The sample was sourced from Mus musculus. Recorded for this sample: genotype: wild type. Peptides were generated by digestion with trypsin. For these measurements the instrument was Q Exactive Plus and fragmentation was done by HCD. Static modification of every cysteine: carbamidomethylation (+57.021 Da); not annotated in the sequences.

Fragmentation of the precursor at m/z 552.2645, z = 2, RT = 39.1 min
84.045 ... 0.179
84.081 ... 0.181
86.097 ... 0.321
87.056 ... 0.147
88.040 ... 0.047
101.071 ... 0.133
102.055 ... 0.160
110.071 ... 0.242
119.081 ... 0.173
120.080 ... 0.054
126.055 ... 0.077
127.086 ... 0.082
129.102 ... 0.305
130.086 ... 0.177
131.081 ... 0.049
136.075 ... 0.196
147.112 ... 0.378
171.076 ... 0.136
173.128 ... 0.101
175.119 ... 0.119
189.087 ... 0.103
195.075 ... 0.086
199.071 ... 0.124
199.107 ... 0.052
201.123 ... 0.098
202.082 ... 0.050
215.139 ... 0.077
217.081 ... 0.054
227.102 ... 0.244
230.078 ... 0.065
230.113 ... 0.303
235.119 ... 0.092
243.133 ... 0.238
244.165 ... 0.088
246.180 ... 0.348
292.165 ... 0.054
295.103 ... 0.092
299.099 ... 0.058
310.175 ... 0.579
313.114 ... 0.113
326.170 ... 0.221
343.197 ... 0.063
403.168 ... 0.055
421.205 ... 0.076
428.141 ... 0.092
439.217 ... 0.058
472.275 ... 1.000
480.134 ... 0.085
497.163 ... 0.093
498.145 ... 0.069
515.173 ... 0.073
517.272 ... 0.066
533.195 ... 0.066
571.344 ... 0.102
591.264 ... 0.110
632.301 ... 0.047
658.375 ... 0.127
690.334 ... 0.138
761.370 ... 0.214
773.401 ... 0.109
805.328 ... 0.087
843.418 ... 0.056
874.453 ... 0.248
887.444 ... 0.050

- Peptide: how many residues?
  Number of residues: 10.

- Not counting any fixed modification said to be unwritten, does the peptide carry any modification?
  No, there is none to report.

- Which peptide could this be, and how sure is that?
  ESNDSVPEVK
Conf.: 0.99
Other contenders: none found

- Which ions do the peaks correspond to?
  84.045: imm(E-H2O)
84.081: imm(K-NH3)
87.056: imm(N)
88.040: imm(D)
102.055: a1
129.102: y1-H2O
130.086: y1-NH3
147.112: y1
189.087: a2
199.071: b2-H2O
217.081: b2
246.180: y2
313.114: b3-H2O
326.170: int VPE
428.141: b4-H2O
472.275: y4
515.173: b5-H2O
571.344: y5
658.375: y6
773.401: y7
887.444: y8

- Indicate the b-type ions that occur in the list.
  b2.

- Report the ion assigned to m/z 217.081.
  At m/z 217.081: b2, corresponding to the first 2 residues (ES), charge 1+.

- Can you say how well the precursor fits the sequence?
  Calc. m/z 552.2644, error +0.2 ppm.

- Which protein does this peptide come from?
  Hydroxysteroid dehydrogenase-like protein 2 (Hsdl2, Q2TPA8), residues 286 to 295.